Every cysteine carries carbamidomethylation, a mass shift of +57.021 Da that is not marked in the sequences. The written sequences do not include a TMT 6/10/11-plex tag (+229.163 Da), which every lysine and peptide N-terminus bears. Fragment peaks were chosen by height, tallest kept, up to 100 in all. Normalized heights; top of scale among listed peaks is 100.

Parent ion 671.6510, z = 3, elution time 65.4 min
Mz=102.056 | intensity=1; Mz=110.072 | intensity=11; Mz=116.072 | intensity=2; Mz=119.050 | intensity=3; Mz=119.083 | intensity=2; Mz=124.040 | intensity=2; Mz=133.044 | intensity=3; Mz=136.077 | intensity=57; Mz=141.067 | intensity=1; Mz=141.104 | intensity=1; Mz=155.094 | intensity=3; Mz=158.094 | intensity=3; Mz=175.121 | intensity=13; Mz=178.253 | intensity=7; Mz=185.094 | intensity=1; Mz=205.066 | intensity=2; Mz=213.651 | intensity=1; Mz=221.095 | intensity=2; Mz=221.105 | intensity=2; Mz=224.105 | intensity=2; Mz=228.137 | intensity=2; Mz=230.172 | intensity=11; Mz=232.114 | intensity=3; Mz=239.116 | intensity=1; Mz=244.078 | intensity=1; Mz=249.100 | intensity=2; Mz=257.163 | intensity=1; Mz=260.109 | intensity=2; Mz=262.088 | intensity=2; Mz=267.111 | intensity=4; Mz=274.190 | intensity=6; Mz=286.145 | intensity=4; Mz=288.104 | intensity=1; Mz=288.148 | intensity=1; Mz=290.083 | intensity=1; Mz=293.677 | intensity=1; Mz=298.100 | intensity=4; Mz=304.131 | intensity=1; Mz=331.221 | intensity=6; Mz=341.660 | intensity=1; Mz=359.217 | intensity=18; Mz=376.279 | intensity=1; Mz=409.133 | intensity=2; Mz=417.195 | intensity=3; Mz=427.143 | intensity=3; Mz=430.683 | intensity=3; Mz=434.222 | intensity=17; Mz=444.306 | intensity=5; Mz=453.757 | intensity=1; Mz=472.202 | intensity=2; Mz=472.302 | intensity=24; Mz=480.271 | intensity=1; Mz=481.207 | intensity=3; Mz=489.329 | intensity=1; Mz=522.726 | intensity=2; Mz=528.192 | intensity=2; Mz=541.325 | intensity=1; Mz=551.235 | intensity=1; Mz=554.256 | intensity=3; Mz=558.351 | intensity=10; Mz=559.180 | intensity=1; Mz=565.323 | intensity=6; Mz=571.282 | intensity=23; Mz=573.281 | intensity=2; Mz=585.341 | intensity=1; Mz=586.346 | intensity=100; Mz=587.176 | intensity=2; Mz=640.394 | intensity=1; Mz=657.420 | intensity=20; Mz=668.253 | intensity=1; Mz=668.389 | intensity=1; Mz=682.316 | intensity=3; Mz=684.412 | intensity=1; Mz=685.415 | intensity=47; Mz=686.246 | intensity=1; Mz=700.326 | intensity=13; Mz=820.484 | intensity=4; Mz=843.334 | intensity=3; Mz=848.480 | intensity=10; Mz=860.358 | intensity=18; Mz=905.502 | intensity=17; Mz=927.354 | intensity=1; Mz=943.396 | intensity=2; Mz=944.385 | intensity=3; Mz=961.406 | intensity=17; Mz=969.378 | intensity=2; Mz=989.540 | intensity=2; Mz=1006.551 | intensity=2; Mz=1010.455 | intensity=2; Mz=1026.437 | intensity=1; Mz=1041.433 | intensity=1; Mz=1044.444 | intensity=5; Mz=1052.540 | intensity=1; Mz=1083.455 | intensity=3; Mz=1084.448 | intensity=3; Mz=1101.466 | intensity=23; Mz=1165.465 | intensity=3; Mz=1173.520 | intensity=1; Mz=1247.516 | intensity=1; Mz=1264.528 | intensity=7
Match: ELNVYGM(ox)TCEHCVR
Conf.: 99%
PTMs: oxidation on M7
Chemical formula: C80[13C]4H134N23[15N]O27S3
Monoisotopic mass: 2011.9117 Da
Precursor error: +9.7 ppm
Explained intensity: 88%
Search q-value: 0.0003
Organism: Desulfitobacterium hafniense
Residues the ladder does not order: none
Ions assigned:
- 102.056: imm E
- 110.072: imm H
- 133.044: imm C(cam)
- 136.077: imm Y
- 158.094: y1-17
- 175.121: y1
- 205.066: internal-GM(ox)
- 221.095: internal-YG
- 228.137: internal-LN
- 230.172: tag ion
- 232.114: internal-CV-28
- 239.116: internal-EH-28
- 244.078: internal-TC-18
- 249.100: internal-EH-18
- 257.163: y2-17
- 260.109: internal-CV
- 262.088: internal-TC
- 267.111: internal-EH
- 274.190: y2
- 286.145: y4^2
- 290.083: internal-CE
- 298.100: internal-HC
- 331.221: a1
- 341.660: y5-18^2
- 359.217: b1
- 409.133: internal-CEH-18
- 417.195: y3-17
- 427.143: internal-CEH
- 430.683: y6^2
- 434.222: y3
- 444.306: a2
- 472.202: y7-18^2
- 472.302: b2
- 481.207: y7^2
- 528.192: internal-TCEH
- 554.256: y4-17
- 558.351: a3
- 571.282: y4
- 586.346: b3
- 587.176: internal-CEHC
- 657.420: a4
- 668.389: b4-17
- 682.316: y5-18
- 685.415: b4
- 700.326: y5
- 820.484: a5
- 843.334: y6-17
- 848.480: b5
- 860.358: y6
- 905.502: b6
- 943.396: y7-18
- 944.385: y7-17
- 961.406: y7
- 1044.444: y8-64
- 1052.540: b7
- 1101.466: y9-64
- 1165.465: y9
- 1264.528: y10-64

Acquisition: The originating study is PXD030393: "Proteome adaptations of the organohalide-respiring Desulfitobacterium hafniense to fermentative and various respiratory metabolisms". The sample analysed here came from Desulfitobacterium hafniense DCB-2. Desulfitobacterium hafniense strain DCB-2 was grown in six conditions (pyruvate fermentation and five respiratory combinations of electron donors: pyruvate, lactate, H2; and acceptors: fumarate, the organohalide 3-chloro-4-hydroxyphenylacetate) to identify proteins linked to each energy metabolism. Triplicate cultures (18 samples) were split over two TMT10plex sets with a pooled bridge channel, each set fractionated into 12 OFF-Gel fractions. Conditions of this sample: strain: DCB-2; material: cells; extract: OFF-Gel peptide fraction; fraction: 05. Proteolytic enzyme: trypsin. Acquired on Orbitrap Fusion Lumos with HCD.